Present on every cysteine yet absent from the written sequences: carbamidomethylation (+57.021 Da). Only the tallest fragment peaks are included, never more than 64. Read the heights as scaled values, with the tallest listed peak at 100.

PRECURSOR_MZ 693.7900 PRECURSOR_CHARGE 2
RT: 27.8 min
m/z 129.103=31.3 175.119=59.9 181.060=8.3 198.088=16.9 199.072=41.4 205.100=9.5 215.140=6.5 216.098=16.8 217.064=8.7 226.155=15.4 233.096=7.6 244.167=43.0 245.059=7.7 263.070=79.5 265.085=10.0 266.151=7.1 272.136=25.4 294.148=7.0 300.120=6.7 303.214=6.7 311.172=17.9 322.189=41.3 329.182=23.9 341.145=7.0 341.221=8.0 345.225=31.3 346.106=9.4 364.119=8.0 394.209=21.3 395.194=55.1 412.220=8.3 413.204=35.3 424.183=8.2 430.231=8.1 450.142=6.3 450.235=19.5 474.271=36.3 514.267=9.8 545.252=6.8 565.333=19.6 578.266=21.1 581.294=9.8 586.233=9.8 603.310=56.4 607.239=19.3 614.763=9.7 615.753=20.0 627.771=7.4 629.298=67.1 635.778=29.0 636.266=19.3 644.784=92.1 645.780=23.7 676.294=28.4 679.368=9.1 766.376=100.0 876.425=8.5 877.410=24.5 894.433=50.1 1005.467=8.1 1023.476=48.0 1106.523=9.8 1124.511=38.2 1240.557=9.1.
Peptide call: M[Oxidation]DTEQYEEAVR
How sure: fairly high
Elemental formula: C56H87N15O24S
Calculated mass: 1385.5769 Da
Backbone bonds with an ion: 8 of 10
Protein: DnaJ homolog subfamily C member 7 (DNAJC7, Q99615)
Protein positions: 339-349
Taxon: Homo sapiens
Precursor neutral mass: 1385.565 Da
Matched peaks:
y_6	766.376
b_2	263.070
y_1	175.119
y_5	603.310
y_7	894.433
y_8	1023.476
b_2-CH4SO	199.072
y_4	474.271
y_3	345.225
y_7-NH3	877.410
y_9-H2O	1106.523
b_3-H2O	346.106
y_7-H2O	876.425
y_8-H2O	1005.467
b_3	364.119
b_2-H2O	245.059
b_3-CH4SO	300.120

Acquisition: The sample comes from Homo sapiens. For these spectra the fragmentation method was HCD.